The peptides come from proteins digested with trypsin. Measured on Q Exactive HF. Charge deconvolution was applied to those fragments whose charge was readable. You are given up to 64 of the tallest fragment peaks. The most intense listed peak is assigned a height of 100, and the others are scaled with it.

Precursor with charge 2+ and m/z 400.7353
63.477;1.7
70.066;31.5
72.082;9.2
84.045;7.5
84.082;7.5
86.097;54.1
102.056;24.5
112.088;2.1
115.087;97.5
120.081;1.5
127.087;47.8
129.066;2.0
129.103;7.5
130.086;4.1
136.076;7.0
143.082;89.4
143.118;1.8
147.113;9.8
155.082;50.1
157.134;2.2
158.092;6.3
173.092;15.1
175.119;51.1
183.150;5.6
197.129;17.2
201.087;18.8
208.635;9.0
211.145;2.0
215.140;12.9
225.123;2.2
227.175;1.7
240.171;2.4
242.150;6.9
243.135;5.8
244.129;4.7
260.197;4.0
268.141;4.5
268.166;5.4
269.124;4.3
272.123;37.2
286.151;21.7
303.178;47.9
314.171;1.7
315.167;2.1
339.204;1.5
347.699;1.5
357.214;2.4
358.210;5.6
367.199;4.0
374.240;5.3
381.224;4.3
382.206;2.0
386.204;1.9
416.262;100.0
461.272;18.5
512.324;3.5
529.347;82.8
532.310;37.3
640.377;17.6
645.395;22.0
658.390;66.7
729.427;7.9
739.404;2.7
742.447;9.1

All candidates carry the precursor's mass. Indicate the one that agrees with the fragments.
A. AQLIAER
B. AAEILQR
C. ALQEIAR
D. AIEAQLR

It's B: AAEILQR.

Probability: 0.99
Explained peaks: 84.045 [Imm-E-H2O], 86.097 [Imm-L/I], 102.056 [Imm-E], 112.088 [Imm-R-NH3], 115.087 [a2], 143.082 [b2], 158.092 [y1-NH3], 173.092 [internal-AE-CO], 175.119 [y1], 201.087 [internal-AE], 215.140 [internal-EI-CO], 225.123 [internal-EI-H2O], 227.175 [internal-IL], 242.150 [internal-LQ], 243.135 [internal-EI], 244.129 [a3], 272.123 [b3], 286.151 [y2-NH3], 303.178 [y2], 314.171 [internal-AEI], 367.199 [b4-H2O], 416.262 [y3], 512.324 [y4-NH3], 529.347 [y4], 640.377 [y5-H2O], 658.390 [y5], 729.427 [y6]